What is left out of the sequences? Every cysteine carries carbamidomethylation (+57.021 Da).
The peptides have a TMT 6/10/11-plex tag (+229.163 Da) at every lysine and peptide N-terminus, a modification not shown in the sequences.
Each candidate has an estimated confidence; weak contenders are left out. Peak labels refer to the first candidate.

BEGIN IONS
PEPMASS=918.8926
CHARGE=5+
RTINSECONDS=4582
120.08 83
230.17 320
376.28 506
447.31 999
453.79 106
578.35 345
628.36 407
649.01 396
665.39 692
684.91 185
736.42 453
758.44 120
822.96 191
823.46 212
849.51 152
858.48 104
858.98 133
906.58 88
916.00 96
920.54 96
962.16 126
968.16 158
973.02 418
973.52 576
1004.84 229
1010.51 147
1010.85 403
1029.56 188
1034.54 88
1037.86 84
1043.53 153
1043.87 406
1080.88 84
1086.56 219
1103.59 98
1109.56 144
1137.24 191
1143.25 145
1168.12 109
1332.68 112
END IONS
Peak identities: y1 +K (376.28), y2 +A (447.31), y3 +M (578.35), y4 +S (665.39), y5 +A (736.42), y6 +L (849.51), y7 +A (920.54), b4 (906.58), b4++ (453.79), b7++ +PHD (628.36), b8++ +I (684.91), b9++ +F (758.44), b10++ +E (822.96), b11++ +A (858.48), b13++ +ND (973.02), b13+++ (649.01), b14++ +L (1029.56), b22+++ (1010.51), b23+++ +V (1043.53), immonium F (120.08), cleaved tag (230.17), b10++ isotope (823.46), b11++ isotope (858.98), b13++ isotope (973.52), b22+++ isotope (1010.85), b23+++ isotope (1043.87)
First choice: YGVKPHDIFEANDLFENTNHTQVQSTLLALASMAK
ID confidence: 99%
Close rivals: n/a
Formula: C197[13C]12H328N49[15N]3O61S
Mass error: +1.5 ppm

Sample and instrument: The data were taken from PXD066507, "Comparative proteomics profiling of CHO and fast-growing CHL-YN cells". The material is from Cricetulus griseus. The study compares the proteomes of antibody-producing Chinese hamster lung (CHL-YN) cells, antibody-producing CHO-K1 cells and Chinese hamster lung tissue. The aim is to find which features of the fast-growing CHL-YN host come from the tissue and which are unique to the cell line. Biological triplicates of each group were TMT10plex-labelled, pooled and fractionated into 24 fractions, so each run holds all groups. Recorded for this sample: tmt channels: CHO-K1-IgG cells, CHL-YN-IgG cells, lung tissue (triplicates); fraction: 24. The digest was prepared with trypsin. Peptides were fragmented with HCD and the spectra were recorded on Orbitrap Fusion Lumos.